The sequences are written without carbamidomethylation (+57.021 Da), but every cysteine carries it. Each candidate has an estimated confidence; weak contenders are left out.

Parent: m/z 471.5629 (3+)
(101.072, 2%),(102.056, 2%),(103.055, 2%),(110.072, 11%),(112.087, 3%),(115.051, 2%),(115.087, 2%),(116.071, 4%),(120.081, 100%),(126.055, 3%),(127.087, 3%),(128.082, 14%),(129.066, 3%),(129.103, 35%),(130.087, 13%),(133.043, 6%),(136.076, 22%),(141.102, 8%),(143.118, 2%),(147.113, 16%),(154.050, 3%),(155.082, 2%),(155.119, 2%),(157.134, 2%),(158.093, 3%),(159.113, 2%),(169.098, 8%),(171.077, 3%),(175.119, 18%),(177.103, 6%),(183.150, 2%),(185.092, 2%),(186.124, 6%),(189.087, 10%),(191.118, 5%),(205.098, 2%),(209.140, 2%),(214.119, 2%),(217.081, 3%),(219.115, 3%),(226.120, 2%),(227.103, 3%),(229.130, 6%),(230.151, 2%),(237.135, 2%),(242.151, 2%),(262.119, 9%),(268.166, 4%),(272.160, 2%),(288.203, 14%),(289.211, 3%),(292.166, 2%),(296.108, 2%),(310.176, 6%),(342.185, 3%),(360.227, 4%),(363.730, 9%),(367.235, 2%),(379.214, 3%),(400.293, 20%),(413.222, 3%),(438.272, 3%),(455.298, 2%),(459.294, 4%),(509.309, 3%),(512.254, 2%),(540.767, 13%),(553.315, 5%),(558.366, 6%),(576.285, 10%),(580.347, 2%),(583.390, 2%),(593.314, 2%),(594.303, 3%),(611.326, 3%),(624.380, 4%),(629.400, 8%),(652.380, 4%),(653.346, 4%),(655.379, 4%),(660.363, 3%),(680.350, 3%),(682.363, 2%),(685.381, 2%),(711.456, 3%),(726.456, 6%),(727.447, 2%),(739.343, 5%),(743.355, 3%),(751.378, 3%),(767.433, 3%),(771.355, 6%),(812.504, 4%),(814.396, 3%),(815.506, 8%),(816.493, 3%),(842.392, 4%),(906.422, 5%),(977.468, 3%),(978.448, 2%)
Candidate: GGFAGGARPATCYK
Confidence in the match: 0.99
PTMs: only the fixed ones; Bond coverage: 7 of 13; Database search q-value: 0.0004; Protein match: Zinc knuckle domain-containing protein (NCU05800, V5ILT0); Residues: 117-130; Precursor neutral mass: 1411.667 Da
Fragment annotation:
147.113,y1
310.176,y2
739.343,y6
512.254,y9^2
540.767,y10^2
576.285,y11^2
115.051,b2
262.119,b3
129.103,y1-H2O
130.087,y1-NH3
292.166,y2-H2O
112.087,imm. R-NH3
120.081,imm. F
133.043,imm. C(cam)
136.076,imm. Y

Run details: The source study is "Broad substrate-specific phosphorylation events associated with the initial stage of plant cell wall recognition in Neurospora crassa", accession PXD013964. Sample: Neurospora crassa. Conditions of this sample: strain: FGSC 2489; genotype: wild type; medium: Vogel's salts, pre-grown on 2% sucrose; treatment: D-galacturonic acid + L-rhamnose; dose: 1 mM each; time: 2 minute. The sample was digested using trypsin. Analysis was carried out on Q Exactive.